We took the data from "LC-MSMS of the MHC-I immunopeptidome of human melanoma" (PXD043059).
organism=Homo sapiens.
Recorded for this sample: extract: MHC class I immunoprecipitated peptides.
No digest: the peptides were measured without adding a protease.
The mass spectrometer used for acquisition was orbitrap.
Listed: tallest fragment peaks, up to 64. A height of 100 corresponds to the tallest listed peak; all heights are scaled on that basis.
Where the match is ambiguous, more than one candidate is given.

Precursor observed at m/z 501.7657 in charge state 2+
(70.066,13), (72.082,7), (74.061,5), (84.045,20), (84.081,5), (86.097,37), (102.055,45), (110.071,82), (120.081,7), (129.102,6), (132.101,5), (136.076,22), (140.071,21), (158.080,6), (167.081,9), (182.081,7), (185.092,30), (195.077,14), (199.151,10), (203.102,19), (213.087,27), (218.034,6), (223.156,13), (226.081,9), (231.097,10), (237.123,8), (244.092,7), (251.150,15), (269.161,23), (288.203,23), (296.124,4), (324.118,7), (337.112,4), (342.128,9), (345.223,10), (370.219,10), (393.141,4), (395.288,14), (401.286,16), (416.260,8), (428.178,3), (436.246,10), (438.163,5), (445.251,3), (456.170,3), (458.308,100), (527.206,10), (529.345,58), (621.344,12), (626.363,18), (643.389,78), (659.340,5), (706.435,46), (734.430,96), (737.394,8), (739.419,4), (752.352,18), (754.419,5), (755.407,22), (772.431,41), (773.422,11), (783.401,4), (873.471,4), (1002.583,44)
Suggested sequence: ETENAGLRL
Estimated confidence: 0.99
Calculated mass: 1001.5142 Da; Precursor error: +2.7 ppm; Share of listed intensity explained: 47%; Backbone bonds with an ion: 8 of 8; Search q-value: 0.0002; Protein: Prelamin-A/C (LMNA, P02545); Protein's organism: Homo sapiens; Observed mass: 1001.517 Da; Residues the ladder does not order: none
Marked peaks:
* 458.308 = y4
* 643.389 = y6
* 529.345 = y5
* 102.055 = a1
* 772.431 = y7
* 86.097 = imm. L/I
* 213.087 = b2-H2O
* 288.203 = y2
* 755.407 = y7-NH3
* 84.045 = imm. E-H2O
* 203.102 = a2
* 626.363 = y6-NH3
* 401.286 = y3
* 231.097 = b2
* 527.206 = b5-H2O
* 342.128 = b3-H2O
* 226.081 = int EN-H2O
* 244.092 = int EN
* 132.101 = y1
* 74.061 = imm. T
* 754.419 = y7-H2O
* 873.471 = y8
* 456.170 = b4-H2O